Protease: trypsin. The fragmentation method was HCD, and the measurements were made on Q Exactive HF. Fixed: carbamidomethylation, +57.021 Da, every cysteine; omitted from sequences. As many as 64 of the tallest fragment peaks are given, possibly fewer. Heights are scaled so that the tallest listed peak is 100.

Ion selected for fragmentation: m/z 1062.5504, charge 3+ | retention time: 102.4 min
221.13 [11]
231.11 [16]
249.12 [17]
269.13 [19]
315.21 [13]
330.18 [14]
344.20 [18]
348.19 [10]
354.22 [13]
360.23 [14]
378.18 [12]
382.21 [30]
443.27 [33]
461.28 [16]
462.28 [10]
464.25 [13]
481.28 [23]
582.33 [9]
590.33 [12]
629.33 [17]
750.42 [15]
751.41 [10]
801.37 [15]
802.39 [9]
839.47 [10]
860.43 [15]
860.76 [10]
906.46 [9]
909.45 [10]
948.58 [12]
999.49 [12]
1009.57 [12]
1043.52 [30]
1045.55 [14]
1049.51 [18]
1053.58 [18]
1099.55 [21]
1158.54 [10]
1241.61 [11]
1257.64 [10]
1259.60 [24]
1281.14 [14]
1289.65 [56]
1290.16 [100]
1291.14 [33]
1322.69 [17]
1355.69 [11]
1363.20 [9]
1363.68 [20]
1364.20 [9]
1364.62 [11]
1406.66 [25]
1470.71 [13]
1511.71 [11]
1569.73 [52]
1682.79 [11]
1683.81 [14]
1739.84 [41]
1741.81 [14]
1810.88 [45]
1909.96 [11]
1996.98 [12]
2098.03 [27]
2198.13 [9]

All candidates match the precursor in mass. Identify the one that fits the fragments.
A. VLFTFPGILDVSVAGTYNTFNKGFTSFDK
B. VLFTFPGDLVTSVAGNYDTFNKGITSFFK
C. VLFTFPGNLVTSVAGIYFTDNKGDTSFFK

Option: C; peptide: VLFTFPGNLVTSVAGIYFTDNKGDTSFFK. Counting the matched b and y ions gives 6 for A, 6 for B and 19 for C.

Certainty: 99%
Interpreted peaks: y(3)++ +FFK at 221.13 | y(5) +TS at 629.33 | y(7) +GD at 801.37 | y(9) +NK at 1043.52 | y(10) +D at 1158.54 | y(11) +T at 1259.60 | y(12) +F at 1406.66 | y(13) +Y at 1569.73 | y(14) +I at 1682.79 | y(15) +G at 1739.84 | y(16) +A at 1810.88 | y(17) +V at 1909.96 | y(18) +S at 1996.98 | y(19) +T at 2098.03 | y(19)++ at 1049.51 | y(24)++ at 1289.65 | y(25)++ +F at 1363.20 | b(3) +VLF at 360.23 | b(4) +T at 461.28 | y(24)-NH3++ at 1281.14 | b(4)-H2O at 443.27 | b(5)-H2O at 590.33 | b(26)-H2O++ at 1364.20 | int(FT-H2O) at 231.11 | int(FT) at 249.12 | int(PGN) at 269.13 | int(PGNL) at 382.21 | int(PGNLV) at 481.28 | int(PGNLVT) at 582.33